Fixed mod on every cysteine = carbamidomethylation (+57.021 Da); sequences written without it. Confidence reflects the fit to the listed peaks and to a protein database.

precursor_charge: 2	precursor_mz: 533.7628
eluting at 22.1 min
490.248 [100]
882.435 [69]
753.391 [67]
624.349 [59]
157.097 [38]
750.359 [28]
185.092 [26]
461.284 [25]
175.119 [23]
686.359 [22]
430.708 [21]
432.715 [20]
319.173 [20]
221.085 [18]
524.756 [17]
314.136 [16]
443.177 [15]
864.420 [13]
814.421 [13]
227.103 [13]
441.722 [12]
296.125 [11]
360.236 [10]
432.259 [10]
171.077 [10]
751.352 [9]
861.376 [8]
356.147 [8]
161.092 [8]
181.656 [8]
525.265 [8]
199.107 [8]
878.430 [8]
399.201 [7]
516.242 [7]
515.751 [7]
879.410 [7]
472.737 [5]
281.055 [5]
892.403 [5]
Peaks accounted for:
| m/z | ion |
|---|---|
| 175.119 | y1 +R |
| 360.236 | y3 +GK |
| 461.284 | y4 +T |
| 624.349 | y5 +Y |
| 753.391 | y6 +E |
| 882.435 | y7 +E |
| 441.722 | y7++ |
| 490.248 | y8++ +P |
| 185.092 | b2 +SP |
| 314.136 | b3 +E |
| 443.177 | b4 +E |
| 892.403 | b8 |
| 864.420 | y7-H2O |
| 432.715 | y7-H2O++ |
| 296.125 | b3-H2O |
| 157.097 | a2 |
| 524.756 | parent-H2O++ |
| 199.107 | int. PE-CO |
| 227.103 | int. PE |
| 356.147 | int. PEE |
Shortlist:
1. SPEEYTGKR - 99%
PTMs: none; Chemical formula: C45H71N13O17; Precursor mass error: +1.8 ppm; Cleavages seen: 7 of 8; Source protein: Putative thiosulfate sulfurtransferase SseA (sseA, P9WHF7); Position in protein: 179-187; Precursor neutral mass: 1065.511 Da; Residues whose order the peaks leave open: G7-K8

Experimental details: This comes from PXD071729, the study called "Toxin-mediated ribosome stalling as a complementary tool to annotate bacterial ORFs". Species sampled: Mycobacterium tuberculosis H37Rv. The protease used was trypsin. Tandem mass spectra were obtained on Orbitrap Eclipse.